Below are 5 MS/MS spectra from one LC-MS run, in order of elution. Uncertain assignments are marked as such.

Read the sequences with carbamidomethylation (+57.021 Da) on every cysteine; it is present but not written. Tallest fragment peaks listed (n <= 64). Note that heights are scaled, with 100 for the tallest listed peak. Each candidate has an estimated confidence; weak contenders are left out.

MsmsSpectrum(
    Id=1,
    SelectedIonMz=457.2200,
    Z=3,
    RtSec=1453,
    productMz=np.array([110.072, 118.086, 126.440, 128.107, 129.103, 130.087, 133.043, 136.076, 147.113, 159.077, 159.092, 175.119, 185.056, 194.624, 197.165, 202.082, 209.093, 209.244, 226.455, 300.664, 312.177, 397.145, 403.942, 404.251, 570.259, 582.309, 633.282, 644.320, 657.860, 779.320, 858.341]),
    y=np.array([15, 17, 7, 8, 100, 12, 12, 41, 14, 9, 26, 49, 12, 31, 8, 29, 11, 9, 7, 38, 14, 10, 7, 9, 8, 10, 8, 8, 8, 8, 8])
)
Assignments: nothing assigned
Candidate: no peptide assigned
Neutral mass: 1368.638 Da

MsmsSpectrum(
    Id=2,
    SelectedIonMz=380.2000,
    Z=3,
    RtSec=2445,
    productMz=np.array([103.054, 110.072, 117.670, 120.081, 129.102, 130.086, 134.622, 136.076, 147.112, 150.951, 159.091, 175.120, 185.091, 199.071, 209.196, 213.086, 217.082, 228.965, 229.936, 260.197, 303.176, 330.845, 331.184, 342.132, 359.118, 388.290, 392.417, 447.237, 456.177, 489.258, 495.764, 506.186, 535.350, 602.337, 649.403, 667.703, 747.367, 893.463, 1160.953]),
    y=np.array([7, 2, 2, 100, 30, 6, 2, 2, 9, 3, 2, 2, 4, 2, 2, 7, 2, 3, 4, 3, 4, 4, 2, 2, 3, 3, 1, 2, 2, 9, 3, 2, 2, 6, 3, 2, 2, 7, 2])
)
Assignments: nothing assigned
Candidate: unassigned
Neutral mass: 1137.578 Da

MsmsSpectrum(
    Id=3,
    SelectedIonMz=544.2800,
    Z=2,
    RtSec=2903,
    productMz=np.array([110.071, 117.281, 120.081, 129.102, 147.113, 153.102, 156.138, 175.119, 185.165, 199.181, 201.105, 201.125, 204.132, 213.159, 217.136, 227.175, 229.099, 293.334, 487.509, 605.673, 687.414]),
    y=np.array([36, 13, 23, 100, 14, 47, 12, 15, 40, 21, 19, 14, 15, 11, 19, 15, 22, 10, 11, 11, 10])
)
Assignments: nothing assigned
Candidate: unidentified
Neutral mass: 1086.545 Da

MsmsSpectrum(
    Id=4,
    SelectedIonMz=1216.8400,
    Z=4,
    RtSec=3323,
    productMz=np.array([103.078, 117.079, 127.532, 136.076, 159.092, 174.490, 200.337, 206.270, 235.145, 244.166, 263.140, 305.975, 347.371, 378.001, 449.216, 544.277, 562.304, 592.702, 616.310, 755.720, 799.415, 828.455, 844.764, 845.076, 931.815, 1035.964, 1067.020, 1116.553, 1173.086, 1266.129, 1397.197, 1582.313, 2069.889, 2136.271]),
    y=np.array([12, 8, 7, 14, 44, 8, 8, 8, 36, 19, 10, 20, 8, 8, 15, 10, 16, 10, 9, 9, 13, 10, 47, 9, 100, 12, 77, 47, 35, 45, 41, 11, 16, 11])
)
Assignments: nothing assigned
Candidate: unidentified
Neutral mass: 4863.331 Da

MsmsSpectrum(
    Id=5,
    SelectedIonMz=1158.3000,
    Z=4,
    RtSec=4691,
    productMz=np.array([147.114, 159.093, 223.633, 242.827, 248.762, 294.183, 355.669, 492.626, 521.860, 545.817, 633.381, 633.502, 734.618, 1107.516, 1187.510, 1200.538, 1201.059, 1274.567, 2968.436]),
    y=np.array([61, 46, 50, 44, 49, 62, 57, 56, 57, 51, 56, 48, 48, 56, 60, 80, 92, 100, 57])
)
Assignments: nothing assigned
Candidate: unidentified
Neutral mass: 4629.171 Da

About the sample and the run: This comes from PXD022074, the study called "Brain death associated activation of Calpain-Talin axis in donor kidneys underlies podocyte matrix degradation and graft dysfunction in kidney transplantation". The sample derives from Homo sapiens. Conditions of this sample: run type: fraction series; material: kidney cortex biopsy, pooled; fraction: gel slice 20. Protein cleavage by trypsin. Measurements were performed with Q Exactive HF as the instrument.